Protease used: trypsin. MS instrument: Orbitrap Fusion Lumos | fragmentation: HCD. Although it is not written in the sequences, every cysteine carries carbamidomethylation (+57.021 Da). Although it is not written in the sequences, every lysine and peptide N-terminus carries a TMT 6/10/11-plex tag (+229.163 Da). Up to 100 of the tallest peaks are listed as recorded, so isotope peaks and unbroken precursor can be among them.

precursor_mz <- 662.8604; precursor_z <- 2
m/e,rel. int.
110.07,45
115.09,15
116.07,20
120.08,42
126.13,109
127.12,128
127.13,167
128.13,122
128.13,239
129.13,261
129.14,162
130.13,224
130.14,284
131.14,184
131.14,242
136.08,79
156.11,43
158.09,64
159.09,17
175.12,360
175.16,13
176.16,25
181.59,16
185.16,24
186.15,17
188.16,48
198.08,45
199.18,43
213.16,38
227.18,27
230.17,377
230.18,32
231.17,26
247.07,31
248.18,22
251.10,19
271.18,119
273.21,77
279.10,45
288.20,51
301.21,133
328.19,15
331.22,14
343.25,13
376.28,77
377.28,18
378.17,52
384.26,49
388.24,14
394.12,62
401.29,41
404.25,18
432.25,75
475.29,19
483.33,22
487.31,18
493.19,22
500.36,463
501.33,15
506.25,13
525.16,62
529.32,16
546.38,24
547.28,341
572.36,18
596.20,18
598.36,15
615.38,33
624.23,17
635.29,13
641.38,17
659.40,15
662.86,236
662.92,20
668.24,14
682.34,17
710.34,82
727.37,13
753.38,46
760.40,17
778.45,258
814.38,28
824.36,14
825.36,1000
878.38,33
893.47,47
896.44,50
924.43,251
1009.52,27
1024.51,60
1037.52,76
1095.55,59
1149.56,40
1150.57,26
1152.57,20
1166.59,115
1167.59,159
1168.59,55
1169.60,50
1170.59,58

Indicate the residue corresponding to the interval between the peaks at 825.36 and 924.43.
The gap equals 99.07 and corresponds to valine (V), which has a residue mass of 99.07.

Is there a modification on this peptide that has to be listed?
No modifications to list.

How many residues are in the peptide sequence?
A total of 9 residues.

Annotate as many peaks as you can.
175.12 y1 +R; 288.20 y2 +L; 401.29 y3 +L; 500.36 y4 +V; 615.38 y5 +D; 778.45 y6 +Y; 893.47 y7 +D; 1024.51 y8 +M; 301.21 b1 +A; 432.25 b2 +M; 547.28 b3 +D; 710.34 b4 +Y; 825.36 b5 +D; 924.43 b6 +V; 1037.52 b7 +L; 158.09 y1-NH3; 271.18 y2-NH3; 384.26 y3-NH3; 483.33 y4-NH3; 598.36 y5-NH3; 273.21 a1; 404.25 a2; 682.34 a4; 896.44 a6; 1009.52 a7; 662.86 precursor^2; 185.16 internal VL-CO; 199.18 internal LL-CO; 213.16 internal VL; 227.18 internal LL; 247.07 internal MD; 251.10 internal DY-CO; 279.10 internal DY; 328.19 internal DVL; 378.17 internal YDV; 394.12 internal DYD; 493.19 internal DYDV; 525.16 internal MDYD; 136.08 imm(Y); 230.17 tag ion; 126.13 reporter; 127.12 reporter; 127.13 reporter; 128.13 reporter; 128.13 reporter; 129.13 reporter; 129.14 reporter; 130.13 reporter; 130.14 reporter; 131.14 reporter; 131.14 reporter; 231.17 tag ion+i

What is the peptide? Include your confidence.
1. AMDYDVLLR	near certain, 99%

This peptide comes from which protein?
Laminin subunit beta-2 (LAMB2, A0A8D0Q8X1), residues 701 to 709 (shared; other genes: 18).